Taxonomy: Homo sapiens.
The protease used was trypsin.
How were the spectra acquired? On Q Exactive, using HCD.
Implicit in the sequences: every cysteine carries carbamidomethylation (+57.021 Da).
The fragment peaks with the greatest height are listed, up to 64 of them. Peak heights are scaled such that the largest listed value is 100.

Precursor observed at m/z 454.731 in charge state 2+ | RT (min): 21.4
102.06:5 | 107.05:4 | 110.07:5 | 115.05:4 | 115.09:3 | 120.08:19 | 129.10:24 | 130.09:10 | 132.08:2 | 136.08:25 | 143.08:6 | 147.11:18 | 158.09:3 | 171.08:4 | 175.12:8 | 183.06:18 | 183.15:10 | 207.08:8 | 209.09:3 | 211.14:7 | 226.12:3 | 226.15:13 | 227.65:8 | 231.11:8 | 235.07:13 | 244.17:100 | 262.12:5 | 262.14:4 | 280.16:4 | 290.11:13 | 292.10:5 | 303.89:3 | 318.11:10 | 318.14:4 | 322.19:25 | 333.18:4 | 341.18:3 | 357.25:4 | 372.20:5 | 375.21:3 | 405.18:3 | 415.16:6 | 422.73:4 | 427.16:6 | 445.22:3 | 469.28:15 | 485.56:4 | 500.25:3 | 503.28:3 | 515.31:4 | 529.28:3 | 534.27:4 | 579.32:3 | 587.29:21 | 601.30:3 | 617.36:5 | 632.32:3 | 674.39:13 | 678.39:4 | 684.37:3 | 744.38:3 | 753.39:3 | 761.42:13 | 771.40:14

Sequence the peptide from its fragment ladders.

Charge 2+ and m/z 454.731 put the neutral mass of the precursor at 907.447 Da.

Stepping through the y ions from the C-terminus, beginning from water plus a proton (19.018):
y1 147.11: +128.09 = K
y2 244.17: +97.06 = P
y3 357.25: +113.08 = L/I
y5 617.36: +260.11 = perhaps L/I + M(+15.99), or P + Y (order unknown)
y6 674.39: +57.03 = G
y7 761.42: +87.03 = S
MH+ minus the last y ion: 147.03 = M(+15.99)

b ladder as read from the N-terminus, with a proton (1.007) as the base:
b2 235.07: +234.06 = perhaps M(+15.99) + S (order unknown)
b3 292.10: +57.03 = G

Partial sequence: M[Oxidation]SG[260.11 Da]LPK. Read L as L or I.

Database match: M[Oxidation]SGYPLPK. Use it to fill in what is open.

Gap 260.11 -> YP (260.116)
The peptide's calculated mass is 907.447 Da.

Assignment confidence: firm, 99%
Ions assigned: 244.17 -> y2+ | 136.08 -> immonium Y | 129.10 -> y1-H2O+ | 147.11 -> y1+ | 674.39 -> y6+ | 226.15 -> y2-H2O+ | 761.42 -> y7+ | 235.07 -> b2+ | 130.09 -> y1-NH3+ | 183.15 -> internal PL-CO | 207.08 -> a2+ | 227.65 -> y4++ | 211.14 -> internal PL | 617.36 -> y5+ | 372.20 -> y7-H2O++ | 292.10 -> b3+ | 318.14 -> internal GYP | 357.25 -> y3+ | 171.08 -> b2-CH4SO+ | 422.73 -> precursor-CH4SO++ | 405.18 -> internal SGYP | 601.30 -> b6-CH4SO+